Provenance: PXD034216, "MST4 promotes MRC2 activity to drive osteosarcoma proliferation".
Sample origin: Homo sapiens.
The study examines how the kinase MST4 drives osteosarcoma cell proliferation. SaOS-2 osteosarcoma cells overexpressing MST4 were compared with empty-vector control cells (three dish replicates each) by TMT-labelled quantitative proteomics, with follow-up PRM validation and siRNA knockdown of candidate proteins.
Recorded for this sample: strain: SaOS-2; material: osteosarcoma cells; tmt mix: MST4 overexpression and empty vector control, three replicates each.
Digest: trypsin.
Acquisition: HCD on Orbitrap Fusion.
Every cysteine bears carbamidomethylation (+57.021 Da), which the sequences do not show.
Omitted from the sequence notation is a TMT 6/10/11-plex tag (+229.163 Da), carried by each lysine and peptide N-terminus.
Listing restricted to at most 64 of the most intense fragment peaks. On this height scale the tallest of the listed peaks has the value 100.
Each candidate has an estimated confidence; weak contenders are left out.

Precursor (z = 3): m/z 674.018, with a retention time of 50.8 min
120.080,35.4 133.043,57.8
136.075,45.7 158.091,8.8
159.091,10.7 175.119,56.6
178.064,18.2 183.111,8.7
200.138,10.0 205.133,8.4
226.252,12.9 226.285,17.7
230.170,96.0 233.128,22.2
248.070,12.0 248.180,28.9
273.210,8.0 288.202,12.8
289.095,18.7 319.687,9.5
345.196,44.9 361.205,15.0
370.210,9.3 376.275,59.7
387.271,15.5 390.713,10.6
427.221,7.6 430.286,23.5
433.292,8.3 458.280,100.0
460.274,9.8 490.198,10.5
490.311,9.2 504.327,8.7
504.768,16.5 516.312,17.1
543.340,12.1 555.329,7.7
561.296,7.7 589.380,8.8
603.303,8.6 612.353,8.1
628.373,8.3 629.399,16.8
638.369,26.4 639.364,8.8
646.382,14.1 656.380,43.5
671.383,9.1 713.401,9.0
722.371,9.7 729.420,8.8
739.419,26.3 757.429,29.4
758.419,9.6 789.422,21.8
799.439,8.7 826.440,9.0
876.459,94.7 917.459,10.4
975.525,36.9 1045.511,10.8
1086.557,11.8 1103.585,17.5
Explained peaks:
175.119  y1
288.202  y2
387.271  y3
516.312  y4
629.399  y5
789.422  y6
876.459  y7
975.525  y8
1103.585  y9
345.196  b1
458.280  b2
555.329  b3
656.380  b4
757.429  b5
917.459  b6
1045.511  b7
158.091  y1-NH3
1086.557  y9-NH3
638.369  b4-H2O
739.419  b5-H2O
430.286  a2
248.070  internal-SC
289.095  internal-CQ
490.198  internal-SCLE
133.043  imm(C(cam))
230.170  whole tag
Top hit: DIPTTCQVSCLEVLR (confidence 99%)
PTMs: only the fixed ones | Formula: C82[13C]4H147N22[15N]O28S2 | Calculated monoisotopic mass: 2019.0332 Da | Bonds covered: 14 of 14 | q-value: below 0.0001 | Species: Homo sapiens | Precursor neutral mass: 2019.032 Da | Order taken from the database: none